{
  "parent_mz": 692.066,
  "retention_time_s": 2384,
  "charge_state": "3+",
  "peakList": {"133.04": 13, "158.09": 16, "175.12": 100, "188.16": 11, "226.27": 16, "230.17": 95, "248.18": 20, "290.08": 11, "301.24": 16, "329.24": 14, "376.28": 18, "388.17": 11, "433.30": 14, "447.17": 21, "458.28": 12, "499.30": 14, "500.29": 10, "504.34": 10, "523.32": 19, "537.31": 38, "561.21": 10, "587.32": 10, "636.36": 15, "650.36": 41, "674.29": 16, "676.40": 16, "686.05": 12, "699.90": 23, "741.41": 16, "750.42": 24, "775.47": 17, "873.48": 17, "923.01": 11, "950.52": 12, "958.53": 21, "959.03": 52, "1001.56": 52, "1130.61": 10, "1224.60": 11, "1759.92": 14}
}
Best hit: [+229.1629]-VEEK[+229.1629]EPEVTISSIR
P(correct): 99%
Molecular formula: C85[13C]8H158N20[15N]2O30; Share of listed intensity explained: 60%; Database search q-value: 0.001; Protein's organism: Homo sapiens; Precursor neutral mass: 2073.176 Da; Order taken from the database: P6-E7, I10-I13
Identified fragments:
175.12  y1
230.17  cleaved tag
1001.56  y9
650.36  b7(2+)
537.31  b5(2+)
750.42  b9(2+)
699.90  b8(2+)
873.48  y13(2+)
775.47  y7
301.24  a1
741.41  b9-H2O(2+)
158.09  y1-NH3
676.40  y6
329.24  b1
458.28  b2
686.05  p-H2O(3+)
587.32  b3
1130.61  y10

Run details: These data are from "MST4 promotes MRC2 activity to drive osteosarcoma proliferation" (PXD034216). The origin of the sample is Homo sapiens. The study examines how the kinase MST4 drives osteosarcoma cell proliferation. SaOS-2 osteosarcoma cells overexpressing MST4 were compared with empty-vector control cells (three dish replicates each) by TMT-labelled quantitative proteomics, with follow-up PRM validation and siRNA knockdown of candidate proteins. Sample conditions: strain: SaOS-2; material: osteosarcoma cells; tmt mix: MST4 overexpression and empty vector control, three replicates each. The peptides result from digestion with trypsin. Spectra from Orbitrap Fusion, fragmentation method HCD.